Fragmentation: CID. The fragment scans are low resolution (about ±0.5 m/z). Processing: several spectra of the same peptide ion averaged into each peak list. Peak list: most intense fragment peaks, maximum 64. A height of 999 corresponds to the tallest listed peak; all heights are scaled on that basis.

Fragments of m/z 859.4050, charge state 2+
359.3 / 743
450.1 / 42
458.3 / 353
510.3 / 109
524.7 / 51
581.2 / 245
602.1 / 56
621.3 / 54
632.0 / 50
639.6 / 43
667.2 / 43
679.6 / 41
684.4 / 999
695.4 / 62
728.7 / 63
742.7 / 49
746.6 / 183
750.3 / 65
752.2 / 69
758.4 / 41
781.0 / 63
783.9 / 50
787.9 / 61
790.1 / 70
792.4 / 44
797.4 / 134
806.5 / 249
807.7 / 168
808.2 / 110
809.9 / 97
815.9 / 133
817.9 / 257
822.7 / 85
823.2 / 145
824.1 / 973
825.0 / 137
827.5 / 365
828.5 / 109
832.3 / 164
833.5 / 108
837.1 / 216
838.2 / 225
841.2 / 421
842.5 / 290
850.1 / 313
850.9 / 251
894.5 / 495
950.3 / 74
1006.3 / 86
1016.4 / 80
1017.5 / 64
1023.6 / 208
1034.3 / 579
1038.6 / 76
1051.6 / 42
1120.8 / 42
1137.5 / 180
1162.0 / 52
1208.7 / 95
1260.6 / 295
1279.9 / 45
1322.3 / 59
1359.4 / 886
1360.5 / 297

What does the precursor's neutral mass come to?
By the relation M = (m/z − 1.00728) × 2, M is 1716.795 Da.

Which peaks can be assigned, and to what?
m/z 359.3: y3
m/z 458.3: y4
m/z 684.4: y6
m/z 797.4: y7
m/z 894.5: y8
m/z 1023.6: y9
m/z 1137.5: y10
m/z 1208.7: y11
m/z 746.6: y14 2+
m/z 510.3: b5
m/z 581.2: b6
m/z 695.4: b7
m/z 824.1: b8
m/z 1034.3: b10
m/z 1260.6: b12
m/z 1359.4: b13
m/z 1016.4: b10-H2O
m/z 850.1: precursor-H2O 2+
m/z 825.0: b8 isotope
m/z 1360.5: b13 isotope

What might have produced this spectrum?
1) E[Glu->pyro-Glu]DPDAANEPLPEVPSR, 99%